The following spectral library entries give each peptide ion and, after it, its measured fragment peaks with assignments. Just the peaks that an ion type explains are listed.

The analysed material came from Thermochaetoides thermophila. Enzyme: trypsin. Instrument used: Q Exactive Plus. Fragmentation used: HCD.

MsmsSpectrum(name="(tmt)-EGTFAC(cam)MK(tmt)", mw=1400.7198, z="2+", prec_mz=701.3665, mass=[230.169, 331.217, 359.211, 376.274, 416.233, 489.287, 507.314, 517.280, 636.355, 664.352, 667.346, 692.361, 735.385, 738.382, 867.421, 885.453, 895.416, 986.491, 998.459, 1026.451, 1043.519], intensity=[100, 20, 46, 52, 14, 12, 27, 26, 10, 28, 41, 18, 35, 44, 16, 31, 43, 21, 9, 22, 62], ann=["whole tag", "a1", "b1", "y1", "b2", "a3", "y2", "b3", "a4", "b4", "y3", "precursor-H2O^2", "b5", "y4", "a6", "y5", "b6", "y6", "a7", "b7", "y7"])
Assignment confidence: 99%

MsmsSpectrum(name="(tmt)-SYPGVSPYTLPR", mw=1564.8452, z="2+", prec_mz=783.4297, mass=[136.075, 175.119, 230.170, 233.128, 255.144, 261.123, 272.171, 289.206, 317.201, 344.159, 362.170, 368.228, 385.255, 452.269, 462.253, 480.264, 486.301, 634.338, 705.412, 729.394, 733.407, 746.418, 774.425, 774.925, 792.446, 802.428, 815.432, 820.439, 833.451, 932.520, 989.542, 1080.555, 1086.592, 1163.591, 1181.601, 1249.656, 1276.674, 1294.684], intensity=[4, 8, 40, 3, 25, 4, 17, 11, 57, 9, 7, 3, 6, 35, 8, 60, 4, 10, 11, 4, 24, 16, 14, 16, 3, 7, 5, 44, 19, 4, 11, 6, 100, 5, 12, 18, 4, 7], ann=["immonium Y", "y1", "whole tag", "int(YP-CO)", "y2-NH3", "int(YP)", "y2", "a1", "b1", "int(PYT-H2O)", "int(PYT)", "y3-NH3", "y3", "a2", "b2-H2O", "b2", "y4", "b4", "a5", "y6-NH3", "b5", "y6", "precursor-H2O^2", "precursor-H2O^2 13C", "a6", "b6-H2O", "y7-H2O", "b6", "y7", "y8", "y9", "b8", "y10", "b9-H2O", "b9", "y11", "b10-H2O", "b10"])
Assignment confidence: 99%